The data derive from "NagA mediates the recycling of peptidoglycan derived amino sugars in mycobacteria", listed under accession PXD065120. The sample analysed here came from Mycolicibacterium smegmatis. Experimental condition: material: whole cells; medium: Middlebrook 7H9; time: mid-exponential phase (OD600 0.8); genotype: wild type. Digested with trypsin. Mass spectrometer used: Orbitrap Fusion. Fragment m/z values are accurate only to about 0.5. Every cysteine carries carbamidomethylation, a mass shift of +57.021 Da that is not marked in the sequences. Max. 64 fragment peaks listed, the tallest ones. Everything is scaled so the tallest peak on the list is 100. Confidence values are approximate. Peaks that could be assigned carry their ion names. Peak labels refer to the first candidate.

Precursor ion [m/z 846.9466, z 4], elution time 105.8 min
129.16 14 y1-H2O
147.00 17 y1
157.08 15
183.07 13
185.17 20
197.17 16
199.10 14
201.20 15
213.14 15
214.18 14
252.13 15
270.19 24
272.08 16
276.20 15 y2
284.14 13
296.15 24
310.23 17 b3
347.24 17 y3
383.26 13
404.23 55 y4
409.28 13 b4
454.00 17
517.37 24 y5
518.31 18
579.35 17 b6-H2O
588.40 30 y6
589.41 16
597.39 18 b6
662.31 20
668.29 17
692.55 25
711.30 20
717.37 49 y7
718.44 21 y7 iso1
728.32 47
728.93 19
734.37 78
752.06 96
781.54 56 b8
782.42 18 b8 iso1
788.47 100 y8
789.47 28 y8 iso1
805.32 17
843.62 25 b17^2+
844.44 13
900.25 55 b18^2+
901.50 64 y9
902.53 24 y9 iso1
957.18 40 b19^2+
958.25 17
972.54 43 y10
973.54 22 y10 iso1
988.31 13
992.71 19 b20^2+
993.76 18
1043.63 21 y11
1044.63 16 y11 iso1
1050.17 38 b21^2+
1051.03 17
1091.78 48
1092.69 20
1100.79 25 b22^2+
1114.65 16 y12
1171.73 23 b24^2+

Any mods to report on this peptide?
No reportable modification.

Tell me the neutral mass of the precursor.
From (m/z − 1.00728) × 4 we get 3383.757 Da.

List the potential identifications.
  IPVVSTIAPDADGVVHNINADTAAAALAEALGAEK: 0.99

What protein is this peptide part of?
Acetylglutamate kinase (argB, A0QYT0), residues 173 to 207.

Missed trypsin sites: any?
No, none.